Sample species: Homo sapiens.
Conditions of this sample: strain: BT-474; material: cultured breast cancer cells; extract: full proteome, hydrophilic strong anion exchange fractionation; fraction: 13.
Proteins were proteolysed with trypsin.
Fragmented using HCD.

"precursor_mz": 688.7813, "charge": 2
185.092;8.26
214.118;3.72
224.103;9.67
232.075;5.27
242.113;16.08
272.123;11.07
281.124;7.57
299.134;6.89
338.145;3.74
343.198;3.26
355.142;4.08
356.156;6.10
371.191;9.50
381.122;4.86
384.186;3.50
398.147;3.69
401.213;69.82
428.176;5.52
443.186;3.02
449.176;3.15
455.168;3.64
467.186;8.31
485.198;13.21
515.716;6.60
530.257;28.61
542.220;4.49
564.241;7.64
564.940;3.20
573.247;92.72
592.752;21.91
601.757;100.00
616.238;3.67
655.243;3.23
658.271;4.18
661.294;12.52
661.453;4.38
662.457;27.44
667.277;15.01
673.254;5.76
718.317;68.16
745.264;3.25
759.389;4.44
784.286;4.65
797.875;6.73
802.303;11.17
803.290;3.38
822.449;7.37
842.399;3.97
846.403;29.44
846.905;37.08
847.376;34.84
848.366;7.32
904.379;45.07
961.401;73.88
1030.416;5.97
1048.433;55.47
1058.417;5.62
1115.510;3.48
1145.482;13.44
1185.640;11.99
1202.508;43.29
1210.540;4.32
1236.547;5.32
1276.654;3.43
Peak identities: 401.213 -> y3; 530.257 -> y4; 661.294 -> y5; 718.317 -> y6; 904.379 -> y8; 961.401 -> y9; 1048.433 -> y10; 1145.482 -> y11; 573.247 -> y11^2; 1202.508 -> y12; 601.757 -> y12^2; 232.075 -> b2; 384.186 -> y3-NH3; 1030.416 -> y10-H2O; 515.716 -> y10-H2O^2; 564.241 -> y11-H2O^2; 592.752 -> y12-H2O^2; 398.147 -> b4-H2O; 455.168 -> b5-H2O; 185.092 -> PS internal; 224.103 -> GPS-H2O internal; 242.113 -> GPS internal; 299.134 -> GPSG internal; 428.176 -> PSGGE internal; 485.198 -> PSGGEG internal
Sequence: (carb)-MGPSGGEGMEPER (0.99)
Modified residues: carbamylation on the N-terminus
Elemental formula: C53H85N17O22S2
Precursor error: -1.2 ppm
Intensity explained: 69%
Cleavages seen: 9 of 12
Measured neutral mass: 1375.548 Da